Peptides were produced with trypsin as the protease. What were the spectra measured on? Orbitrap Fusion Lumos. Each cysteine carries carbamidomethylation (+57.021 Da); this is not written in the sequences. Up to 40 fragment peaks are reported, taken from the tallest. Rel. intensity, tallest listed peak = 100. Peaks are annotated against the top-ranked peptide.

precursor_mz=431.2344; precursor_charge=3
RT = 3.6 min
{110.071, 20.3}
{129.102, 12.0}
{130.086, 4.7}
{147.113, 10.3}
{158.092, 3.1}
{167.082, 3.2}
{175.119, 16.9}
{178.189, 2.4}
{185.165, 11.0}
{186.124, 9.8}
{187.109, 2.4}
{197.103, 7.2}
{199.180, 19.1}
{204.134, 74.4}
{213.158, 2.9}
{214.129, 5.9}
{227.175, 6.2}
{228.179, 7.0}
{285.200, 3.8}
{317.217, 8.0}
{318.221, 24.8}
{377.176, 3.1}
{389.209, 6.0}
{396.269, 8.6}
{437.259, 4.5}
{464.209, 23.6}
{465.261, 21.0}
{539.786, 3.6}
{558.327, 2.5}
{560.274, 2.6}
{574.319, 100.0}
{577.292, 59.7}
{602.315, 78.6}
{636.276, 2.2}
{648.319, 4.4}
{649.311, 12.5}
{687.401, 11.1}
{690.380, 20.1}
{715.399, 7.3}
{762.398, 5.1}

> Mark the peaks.
574.319 [a6] | 602.315 [b6] | 577.292 [y5] | 464.209 [y4] | 465.261 [b5] | 110.071 [immonium H] | 690.380 [y6] | 199.180 [IL-CO internal] | 175.119 [y1] | 687.401 [a7] | 715.399 [b7] | 197.103 [b2-NH3] | 227.175 [IL internal] | 214.129 [b2] | 437.259 [a5] | 539.786 [y10++] | 158.092 [y1-NH3] | 377.176 [y3]

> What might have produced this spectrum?
GRPPGHILSSDR
Confidence in the match: 99%
Close rivals: -

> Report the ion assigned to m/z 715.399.
The annotation at m/z 715.399 is b7, which stands for the first 7 residues (GRPPGHI), charge 1+.

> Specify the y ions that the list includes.
y1, y3, y4, y5, y6 and y10.

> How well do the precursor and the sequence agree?
Compared with the calculated m/z (431.2337), the error amounts to +1.6 ppm.